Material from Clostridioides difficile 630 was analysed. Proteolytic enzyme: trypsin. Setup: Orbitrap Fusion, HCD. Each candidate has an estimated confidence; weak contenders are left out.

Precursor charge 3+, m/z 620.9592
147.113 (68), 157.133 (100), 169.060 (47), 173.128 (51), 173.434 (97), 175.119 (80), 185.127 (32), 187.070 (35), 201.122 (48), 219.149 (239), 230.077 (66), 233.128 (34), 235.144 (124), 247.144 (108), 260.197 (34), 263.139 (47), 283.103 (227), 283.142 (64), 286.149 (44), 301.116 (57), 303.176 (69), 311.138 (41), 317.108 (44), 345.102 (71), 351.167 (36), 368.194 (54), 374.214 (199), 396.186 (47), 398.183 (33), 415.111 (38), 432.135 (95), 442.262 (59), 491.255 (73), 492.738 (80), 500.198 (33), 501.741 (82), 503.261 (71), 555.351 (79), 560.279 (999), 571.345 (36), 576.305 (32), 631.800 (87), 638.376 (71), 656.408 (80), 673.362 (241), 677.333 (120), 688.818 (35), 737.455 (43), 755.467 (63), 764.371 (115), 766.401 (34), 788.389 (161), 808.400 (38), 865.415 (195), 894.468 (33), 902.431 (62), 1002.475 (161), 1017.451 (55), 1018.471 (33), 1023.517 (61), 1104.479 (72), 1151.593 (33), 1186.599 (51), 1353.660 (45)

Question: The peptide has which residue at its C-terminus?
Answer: Arginine, symbol R.

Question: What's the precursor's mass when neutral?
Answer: Applying (m/z − 1.00728) × 3 yields 1859.856 Da.

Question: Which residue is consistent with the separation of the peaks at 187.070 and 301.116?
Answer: They sit 114.046 apart, and that matches asparagine (N) (residue mass 114.043).

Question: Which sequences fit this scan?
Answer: EGNLANPYHTSWGASTR (0.99)

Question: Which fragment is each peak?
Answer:
  175.119 y1
  491.255 y5
  677.333 y6
  764.371 y7
  865.415 y8
  1002.475 y9
  501.741 y9^2
  631.800 y11^2
  688.818 y12^2
  187.070 b2
  301.116 b3
  492.738 y9-18^2
  169.060 b2-18
  283.103 b3-18
  396.186 b4-18
  283.142 internal ANP
  398.183 internal PYH

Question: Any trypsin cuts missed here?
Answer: No site was missed.

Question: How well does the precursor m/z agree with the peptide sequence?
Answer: The m/z should be 620.9590 in theory, so the error is +0.4 ppm.

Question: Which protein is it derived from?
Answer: Proline--tRNA ligase 2 (proS2, Q18CD7), residues 253 to 269.